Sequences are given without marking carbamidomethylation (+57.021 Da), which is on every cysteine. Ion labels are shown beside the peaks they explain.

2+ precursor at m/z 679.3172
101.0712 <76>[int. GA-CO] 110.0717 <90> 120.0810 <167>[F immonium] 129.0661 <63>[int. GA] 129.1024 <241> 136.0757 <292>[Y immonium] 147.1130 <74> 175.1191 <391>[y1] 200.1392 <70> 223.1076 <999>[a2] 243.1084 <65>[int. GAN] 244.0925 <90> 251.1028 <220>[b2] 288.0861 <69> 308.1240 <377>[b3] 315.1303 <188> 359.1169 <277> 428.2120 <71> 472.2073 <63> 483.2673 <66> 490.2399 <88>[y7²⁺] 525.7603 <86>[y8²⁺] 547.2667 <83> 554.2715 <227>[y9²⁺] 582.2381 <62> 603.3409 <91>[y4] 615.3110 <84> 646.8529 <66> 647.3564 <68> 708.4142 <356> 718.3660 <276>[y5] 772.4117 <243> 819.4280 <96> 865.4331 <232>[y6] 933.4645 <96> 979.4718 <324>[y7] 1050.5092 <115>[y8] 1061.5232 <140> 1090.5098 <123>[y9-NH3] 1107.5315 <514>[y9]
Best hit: SYGANFS[+27.9949]WNKR
Reliability: very likely
Also possible: none close
PTMs: formylation on S7
Elemental formula: C61H84N18O18
Calculated monoisotopic mass: 1356.6211 Da
Cleavages seen: 7 of 10
Protein: NADH dehydrogenase [ubiquinone] iron-sulfur protein 4, mitochondrial (Ndufs4, Q9CXZ1)
Residues: 159-169
Organism: Mus musculus
Order not shown by the fragments: S1-Y2, W8-K10

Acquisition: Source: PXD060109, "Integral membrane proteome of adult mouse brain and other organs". Sample species: Mus musculus. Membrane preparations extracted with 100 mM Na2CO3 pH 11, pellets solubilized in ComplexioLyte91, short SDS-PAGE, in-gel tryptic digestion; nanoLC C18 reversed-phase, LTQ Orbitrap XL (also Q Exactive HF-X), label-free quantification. Sample details: genotype: wild type; material: heart; extract: integral membrane fraction (carbonate-extracted); time: adult. The protease used was trypsin.